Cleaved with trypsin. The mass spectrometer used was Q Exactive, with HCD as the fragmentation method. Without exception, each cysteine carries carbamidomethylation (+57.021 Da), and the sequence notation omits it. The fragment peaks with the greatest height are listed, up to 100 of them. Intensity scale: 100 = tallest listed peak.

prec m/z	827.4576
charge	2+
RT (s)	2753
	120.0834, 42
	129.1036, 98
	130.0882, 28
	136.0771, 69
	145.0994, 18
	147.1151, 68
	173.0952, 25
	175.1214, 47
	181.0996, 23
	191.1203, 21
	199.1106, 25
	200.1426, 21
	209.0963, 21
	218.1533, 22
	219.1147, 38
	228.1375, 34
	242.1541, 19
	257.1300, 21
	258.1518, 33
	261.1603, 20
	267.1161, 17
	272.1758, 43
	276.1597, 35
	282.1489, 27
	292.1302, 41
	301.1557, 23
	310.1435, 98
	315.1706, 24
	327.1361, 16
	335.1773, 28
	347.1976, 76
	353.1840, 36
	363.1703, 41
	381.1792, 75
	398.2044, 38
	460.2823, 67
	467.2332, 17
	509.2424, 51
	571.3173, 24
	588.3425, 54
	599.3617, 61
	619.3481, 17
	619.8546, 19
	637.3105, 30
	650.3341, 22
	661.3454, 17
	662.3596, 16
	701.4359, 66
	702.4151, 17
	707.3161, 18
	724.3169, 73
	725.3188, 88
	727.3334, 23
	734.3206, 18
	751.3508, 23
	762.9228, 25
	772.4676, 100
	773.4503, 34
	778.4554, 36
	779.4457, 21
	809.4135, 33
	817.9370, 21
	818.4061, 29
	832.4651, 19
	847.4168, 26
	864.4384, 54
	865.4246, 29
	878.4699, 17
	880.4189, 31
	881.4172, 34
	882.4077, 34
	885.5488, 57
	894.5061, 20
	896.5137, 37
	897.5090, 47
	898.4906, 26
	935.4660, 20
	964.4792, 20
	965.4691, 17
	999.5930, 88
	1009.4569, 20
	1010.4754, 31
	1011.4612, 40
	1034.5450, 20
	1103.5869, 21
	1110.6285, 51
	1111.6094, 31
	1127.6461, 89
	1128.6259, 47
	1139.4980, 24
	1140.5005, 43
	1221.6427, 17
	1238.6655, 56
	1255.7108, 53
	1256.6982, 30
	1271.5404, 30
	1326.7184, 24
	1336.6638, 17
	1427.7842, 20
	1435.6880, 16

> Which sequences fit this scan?
* EPTAQQNLALQLAEK (prob. 99%)

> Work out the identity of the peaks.
129.1036,y1-H2O
130.0882,y1-NH3
147.1151,y1
199.1106,a2
209.0963,b2-H2O
258.1518,y2-H2O
276.1597,y2
301.1557,int(TAQ)
310.1435,b3-H2O
347.1976,y3
381.1792,b4-H2O
398.2044,int(PTAQ)
460.2823,y4
509.2424,b5-H2O
571.3173,y5-NH3
588.3425,y5
619.3481,y11-H2O++
619.8546,y11-NH3++
637.3105,b6-H2O
701.4359,y6
751.3508,b7-H2O
762.9228,y14++
772.4676,y7
864.4384,b8-H2O
865.4246,b8-NH3
885.5488,y8
935.4660,b9-H2O
999.5930,y9
1110.6285,y10-NH3
1127.6461,y10
1238.6655,y11-NH3
1255.7108,y11
1326.7184,y12
1427.7842,y13

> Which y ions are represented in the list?
y1, y2, y3, y4, y5, y6, y7, y8, y9, y10, y11, y12, y13 and y14.

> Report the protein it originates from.
Eukaryotic translation initiation factor 3 subunit C-like protein (EIF3CL, B5ME19), residues 849 to 863; it is shared, with other genes numbering 1.

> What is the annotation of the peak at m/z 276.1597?
The ion at m/z 276.1597 is y2, corresponding to the last 2 residues (EK), charge 1+.

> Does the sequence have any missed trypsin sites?
No site was missed.